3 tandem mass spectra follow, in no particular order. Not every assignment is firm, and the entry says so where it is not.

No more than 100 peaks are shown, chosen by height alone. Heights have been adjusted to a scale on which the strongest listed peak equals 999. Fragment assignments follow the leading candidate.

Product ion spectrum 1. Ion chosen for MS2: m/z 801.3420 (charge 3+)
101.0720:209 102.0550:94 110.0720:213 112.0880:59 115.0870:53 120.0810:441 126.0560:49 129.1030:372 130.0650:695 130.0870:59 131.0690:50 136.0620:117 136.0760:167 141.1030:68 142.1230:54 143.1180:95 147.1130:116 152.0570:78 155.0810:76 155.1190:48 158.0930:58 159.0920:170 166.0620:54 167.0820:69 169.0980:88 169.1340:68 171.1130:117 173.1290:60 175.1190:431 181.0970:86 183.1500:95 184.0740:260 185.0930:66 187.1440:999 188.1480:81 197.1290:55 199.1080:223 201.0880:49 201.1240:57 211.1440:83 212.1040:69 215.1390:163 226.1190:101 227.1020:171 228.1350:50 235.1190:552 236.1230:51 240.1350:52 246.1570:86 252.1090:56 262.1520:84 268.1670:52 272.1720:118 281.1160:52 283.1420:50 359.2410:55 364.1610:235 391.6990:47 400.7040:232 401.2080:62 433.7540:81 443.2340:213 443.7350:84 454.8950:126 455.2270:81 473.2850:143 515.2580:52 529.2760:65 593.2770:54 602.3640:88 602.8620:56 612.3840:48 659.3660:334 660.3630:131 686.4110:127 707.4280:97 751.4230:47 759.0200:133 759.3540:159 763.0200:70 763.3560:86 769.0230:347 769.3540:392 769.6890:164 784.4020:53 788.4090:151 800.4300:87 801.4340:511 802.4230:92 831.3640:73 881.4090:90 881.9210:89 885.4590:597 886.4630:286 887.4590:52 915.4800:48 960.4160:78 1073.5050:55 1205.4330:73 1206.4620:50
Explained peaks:
187.1440 a2
885.4590 y7
175.1190 y1
659.3660 y5
886.4630 y7 M+1
364.1610 PHE internal
443.2340 y7 2+
110.0720 Imm-H
159.0920 Imm-W
215.1390 b2
788.4090 y6
473.2850 y4
102.0550 Imm-E
246.1570 y2
443.7350 y7 2+ M+1
188.1480 a2 M+1
112.0880 Imm-R-NH3
158.0930 y1-NH3
359.2410 y3
197.1290 b2-H2O
887.4590 y7 M+2
Hits: {"TIPHEPS(+79.97)WSDDGDPEWNLAR": "60%", "TIPHEPSWS(+79.97)DDGDPEWNLAR": "25%"}
Taxon: Neurospora crassa
Measured neutral mass: 2401.004 Da

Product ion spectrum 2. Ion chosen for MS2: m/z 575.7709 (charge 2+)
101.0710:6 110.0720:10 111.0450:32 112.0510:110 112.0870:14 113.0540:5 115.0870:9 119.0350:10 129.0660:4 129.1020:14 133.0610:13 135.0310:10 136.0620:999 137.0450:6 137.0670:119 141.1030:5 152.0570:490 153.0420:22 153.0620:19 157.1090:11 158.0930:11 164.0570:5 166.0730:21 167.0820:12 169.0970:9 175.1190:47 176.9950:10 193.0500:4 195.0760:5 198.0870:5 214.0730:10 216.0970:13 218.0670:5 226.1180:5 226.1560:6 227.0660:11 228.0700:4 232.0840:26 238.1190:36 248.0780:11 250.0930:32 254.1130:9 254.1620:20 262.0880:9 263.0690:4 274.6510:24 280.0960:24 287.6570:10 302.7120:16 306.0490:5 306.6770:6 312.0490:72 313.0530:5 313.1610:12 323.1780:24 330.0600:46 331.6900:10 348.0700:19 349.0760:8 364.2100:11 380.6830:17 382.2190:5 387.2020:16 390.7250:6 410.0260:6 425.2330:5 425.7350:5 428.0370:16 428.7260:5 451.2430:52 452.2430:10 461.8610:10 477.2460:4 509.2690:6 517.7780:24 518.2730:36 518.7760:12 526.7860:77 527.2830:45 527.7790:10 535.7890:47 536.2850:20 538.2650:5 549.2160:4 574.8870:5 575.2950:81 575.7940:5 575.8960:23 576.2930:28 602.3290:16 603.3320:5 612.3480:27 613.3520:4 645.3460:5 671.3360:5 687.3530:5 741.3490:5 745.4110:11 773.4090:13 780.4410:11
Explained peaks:
526.7860 prec-H3PO4 2+
451.2430 b4-H3PO4
175.1190 y1
527.2830 prec-H3PO4 2+ M+1
274.6510 b5-H3PO4 2+
254.1620 b2
387.2020 y3-NH3
602.3290 y5
112.0870 Imm-R-NH3
157.1090 y1-H2O
364.2100 b3-H2O
158.0930 y1-NH3
452.2430 b4-H3PO4 M+1
101.0710 Imm-Q
382.2190 b3
671.3360 y6-H3PO4
603.3320 y5 M+1
549.2160 b4
Hits: {"RPQS(+79.97)PTQTR": "90%"}
Modified residues: phosphorylation on S4
Monoisotopic mass: 1149.5292 Da
Matched intensity: 12%
Backbone bonds with an ion: 4 of 8
Taxon: Neurospora crassa
Measured neutral mass: 1149.527 Da

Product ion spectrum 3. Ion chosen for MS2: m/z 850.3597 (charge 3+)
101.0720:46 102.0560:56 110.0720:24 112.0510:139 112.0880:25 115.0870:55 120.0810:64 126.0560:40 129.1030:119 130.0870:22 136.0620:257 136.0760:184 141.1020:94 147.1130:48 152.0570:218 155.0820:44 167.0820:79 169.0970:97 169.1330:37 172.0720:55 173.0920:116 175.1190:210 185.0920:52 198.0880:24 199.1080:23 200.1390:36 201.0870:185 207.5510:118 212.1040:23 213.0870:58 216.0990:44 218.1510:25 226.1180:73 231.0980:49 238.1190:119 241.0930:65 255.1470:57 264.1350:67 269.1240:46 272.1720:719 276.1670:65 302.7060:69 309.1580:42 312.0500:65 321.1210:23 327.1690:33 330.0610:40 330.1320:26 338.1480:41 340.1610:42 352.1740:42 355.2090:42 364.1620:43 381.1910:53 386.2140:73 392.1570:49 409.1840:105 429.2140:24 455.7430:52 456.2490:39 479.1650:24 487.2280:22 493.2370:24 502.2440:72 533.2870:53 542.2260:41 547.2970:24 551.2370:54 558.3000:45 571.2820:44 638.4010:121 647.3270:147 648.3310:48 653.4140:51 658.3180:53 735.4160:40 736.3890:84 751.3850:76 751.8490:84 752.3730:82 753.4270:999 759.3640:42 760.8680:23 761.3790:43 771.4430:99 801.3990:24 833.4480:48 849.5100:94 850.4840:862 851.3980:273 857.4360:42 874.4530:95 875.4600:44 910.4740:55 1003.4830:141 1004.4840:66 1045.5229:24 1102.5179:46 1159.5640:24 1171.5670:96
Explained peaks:
272.1720 y2
175.1190 y1
647.3270 y5
409.1840 b5-H3PO4
874.4530 y8
386.2140 y3
226.1180 APG internal
241.0930 b3-H3PO4
120.0810 Imm-F
255.1470 y2-NH3
172.0720 b2
533.2870 y4
648.3310 y5 M+1
269.1240 PGN internal
875.4600 y8 M+1
340.1610 APGN internal
857.4360 y8-NH3
338.1480 b4-H3PO4
112.0880 Imm-R-NH3
429.2140 y8-NH3 2+
1045.5229 y10
1159.5640 y12
Hits: {"GNS(+79.97)PAPGNASDGNGNGGGNGGINFNPR": "80%", "GNSPAPGNAS(+79.97)DGNGNGGGNGGINFNPR": "15%"}
Taxon: Neurospora crassa
Measured neutral mass: 2548.057 Da

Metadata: Organism of origin: Neurospora crassa. Protein cleavage by trypsin. Mass spectrometer used: Q Exactive.